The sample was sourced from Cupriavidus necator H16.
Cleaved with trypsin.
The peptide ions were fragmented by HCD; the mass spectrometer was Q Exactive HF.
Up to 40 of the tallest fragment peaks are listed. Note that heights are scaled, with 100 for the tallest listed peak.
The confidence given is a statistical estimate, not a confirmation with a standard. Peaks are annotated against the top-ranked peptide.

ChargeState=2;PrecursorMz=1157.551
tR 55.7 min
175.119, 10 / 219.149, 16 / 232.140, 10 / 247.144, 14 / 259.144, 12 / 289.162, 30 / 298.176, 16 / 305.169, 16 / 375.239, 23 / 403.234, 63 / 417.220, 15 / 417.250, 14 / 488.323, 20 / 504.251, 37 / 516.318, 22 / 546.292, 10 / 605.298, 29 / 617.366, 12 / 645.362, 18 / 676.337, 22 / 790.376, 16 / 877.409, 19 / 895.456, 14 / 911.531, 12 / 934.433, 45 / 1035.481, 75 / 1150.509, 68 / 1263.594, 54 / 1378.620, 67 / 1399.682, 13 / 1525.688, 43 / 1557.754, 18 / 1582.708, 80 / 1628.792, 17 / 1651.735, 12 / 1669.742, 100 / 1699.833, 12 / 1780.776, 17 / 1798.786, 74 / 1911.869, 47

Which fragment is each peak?
| m/z | ion |
|---|---|
| 175.119 | y1 |
| 232.140 | y2 |
| 289.162 | y3 |
| 417.220 | y4 |
| 504.251 | y5 |
| 605.298 | y6 |
| 676.337 | y7 |
| 790.376 | y8 |
| 877.409 | y9 |
| 934.433 | y10 |
| 1035.481 | y11 |
| 1150.509 | y12 |
| 1263.594 | y13 |
| 1378.620 | y14 |
| 1525.688 | y15 |
| 1582.708 | y16 |
| 1669.742 | y17 |
| 1798.786 | y18 |
| 1911.869 | y19 |
| 403.234 | b4 |
| 516.318 | b5 |
| 645.362 | b6 |
| 1651.735 | y17-18 |
| 1780.776 | y18-18 |
| 375.239 | a4 |
| 488.323 | a5 |
| 617.366 | a6 |
| 219.149 | internal-VF-28 |
| 247.144 | internal-VF |

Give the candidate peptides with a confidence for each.
GVFVLESGFDLDTGSNATSQGGR
How sure: 99%

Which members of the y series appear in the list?
y1, y2, y3, y4, y5, y6, y7, y8, y9, y10, y11, y12, y13, y14, y15, y16, y17, y18 and y19.

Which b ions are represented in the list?
b4, b5 and b6.

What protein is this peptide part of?
Porin (H16_A3402, Q0K6A1), residues 95 to 117.

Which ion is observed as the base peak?
m/z 1669.742 is y17: the last 17 residues (SGFDLDTGSNATSQGGR), charge 1+.